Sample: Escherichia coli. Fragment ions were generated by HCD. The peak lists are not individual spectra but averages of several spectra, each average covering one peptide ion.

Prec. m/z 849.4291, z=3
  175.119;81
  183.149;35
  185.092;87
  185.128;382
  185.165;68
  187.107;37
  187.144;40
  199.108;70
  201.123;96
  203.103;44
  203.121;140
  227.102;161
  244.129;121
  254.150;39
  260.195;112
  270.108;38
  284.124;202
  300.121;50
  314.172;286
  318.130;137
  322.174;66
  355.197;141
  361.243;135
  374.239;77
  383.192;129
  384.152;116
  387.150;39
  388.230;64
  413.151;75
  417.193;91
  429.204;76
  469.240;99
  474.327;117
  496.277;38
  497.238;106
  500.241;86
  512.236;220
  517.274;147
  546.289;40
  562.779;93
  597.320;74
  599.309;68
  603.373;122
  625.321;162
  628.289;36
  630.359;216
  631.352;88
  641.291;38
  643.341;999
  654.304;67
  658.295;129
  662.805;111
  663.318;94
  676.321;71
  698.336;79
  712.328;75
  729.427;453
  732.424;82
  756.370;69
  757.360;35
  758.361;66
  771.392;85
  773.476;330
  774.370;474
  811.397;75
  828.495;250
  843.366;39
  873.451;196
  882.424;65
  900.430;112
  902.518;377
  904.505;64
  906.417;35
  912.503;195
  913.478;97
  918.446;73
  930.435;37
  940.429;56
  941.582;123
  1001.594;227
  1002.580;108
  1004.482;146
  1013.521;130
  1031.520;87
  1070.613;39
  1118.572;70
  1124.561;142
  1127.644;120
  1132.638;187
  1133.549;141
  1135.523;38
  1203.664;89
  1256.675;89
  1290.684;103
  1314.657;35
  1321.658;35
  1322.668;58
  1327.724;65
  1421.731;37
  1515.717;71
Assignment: ALEVADKAN(+0.98)PDMSAMVEGIELTLK
Estimated probability: 99%
Other contenders: none
Modifications: deamidation on N9
Molecular formula: C109H184N26O39S2
Calculated mass: 2545.2655 Da
From protein: Protein GrpE (grpE, P09372)
Position in protein: 105-128
Species: Escherichia coli
Peak annotations: 185.128 b2 | 902.518 y8 | 773.476 y7 | 314.172 b3 | 1001.594 y9 | 284.124 int(AN(+0.98)P) | 1132.638 y10 | 355.197 b7-H2O^2 | 361.243 y3 | 603.373 y5 | 474.327 y4 | 260.195 y2 | 497.238 b10-NH3^2 | 1290.684 y12 | 913.478 b9 | 663.318 b13-H2O^2 | 1203.664 y11 | 429.204 int(EGIE) | 599.309 b6 | 1135.523 b22-NH3^2 | 1421.731 y13